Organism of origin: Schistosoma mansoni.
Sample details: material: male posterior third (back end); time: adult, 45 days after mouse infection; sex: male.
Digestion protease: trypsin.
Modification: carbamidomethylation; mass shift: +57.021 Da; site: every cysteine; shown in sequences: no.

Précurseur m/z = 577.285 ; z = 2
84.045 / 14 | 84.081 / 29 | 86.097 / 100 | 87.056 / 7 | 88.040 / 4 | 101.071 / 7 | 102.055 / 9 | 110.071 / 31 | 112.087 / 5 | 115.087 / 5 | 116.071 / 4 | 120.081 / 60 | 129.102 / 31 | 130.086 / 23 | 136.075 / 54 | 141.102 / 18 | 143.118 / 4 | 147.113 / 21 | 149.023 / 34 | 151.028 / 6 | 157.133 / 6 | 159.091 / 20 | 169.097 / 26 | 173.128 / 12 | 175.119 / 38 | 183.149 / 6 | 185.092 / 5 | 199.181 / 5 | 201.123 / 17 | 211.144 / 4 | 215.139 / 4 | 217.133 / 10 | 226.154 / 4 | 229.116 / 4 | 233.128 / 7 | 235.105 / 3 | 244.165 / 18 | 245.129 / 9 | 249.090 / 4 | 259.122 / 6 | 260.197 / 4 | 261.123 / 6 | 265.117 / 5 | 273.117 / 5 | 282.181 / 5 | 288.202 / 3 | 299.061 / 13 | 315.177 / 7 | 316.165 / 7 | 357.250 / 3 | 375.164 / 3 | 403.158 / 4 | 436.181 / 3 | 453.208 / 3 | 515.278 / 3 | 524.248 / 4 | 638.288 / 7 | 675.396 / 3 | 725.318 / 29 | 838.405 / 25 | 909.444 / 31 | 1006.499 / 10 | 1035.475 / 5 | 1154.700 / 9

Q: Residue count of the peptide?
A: Its length is 10 residues.

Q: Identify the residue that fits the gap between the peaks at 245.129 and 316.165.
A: gap=71.036; residue=alanine (A); residue mass=71.037

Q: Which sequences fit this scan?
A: FPALSNAYDR (99%)

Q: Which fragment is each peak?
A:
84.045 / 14 none | 84.081 / 29 none | 86.097 / 100 immonium L/I | 87.056 / 7 immonium N | 88.040 / 4 immonium D | 101.071 / 7 none | 102.055 / 9 none | 110.071 / 31 none | 112.087 / 5 immonium R-17 | 115.087 / 5 none | 116.071 / 4 none | 120.081 / 60 immonium F | 129.102 / 31 none | 130.086 / 23 none | 136.075 / 54 immonium Y | 141.102 / 18 internal PA-28 | 143.118 / 4 none | 147.113 / 21 none | 149.023 / 34 none | 151.028 / 6 none | 157.133 / 6 none | 159.091 / 20 none | 169.097 / 26 internal PA | 173.128 / 12 internal LS-28 | 175.119 / 38 y1 | 183.149 / 6 none | 185.092 / 5 none | 199.181 / 5 none | 201.123 / 17 internal LS | 211.144 / 4 none | 215.139 / 4 none | 217.133 / 10 a2 | 226.154 / 4 none | 229.116 / 4 none | 233.128 / 7 none | 235.105 / 3 none | 244.165 / 18 none | 245.129 / 9 b2 | 249.090 / 4 none | 259.122 / 6 none | 260.197 / 4 none | 261.123 / 6 none | 265.117 / 5 none | 273.117 / 5 y2-17 | 282.181 / 5 internal PAL | 288.202 / 3 none | 299.061 / 13 none | 315.177 / 7 none | 316.165 / 7 b3 | 357.250 / 3 none | 375.164 / 3 none | 403.158 / 4 none | 436.181 / 3 y3-17 | 453.208 / 3 y3 | 515.278 / 3 none | 524.248 / 4 y4 | 638.288 / 7 y5 | 675.396 / 3 none | 725.318 / 29 y6 | 838.405 / 25 y7 | 909.444 / 31 y8 | 1006.499 / 10 y9 | 1035.475 / 5 none | 1154.700 / 9 none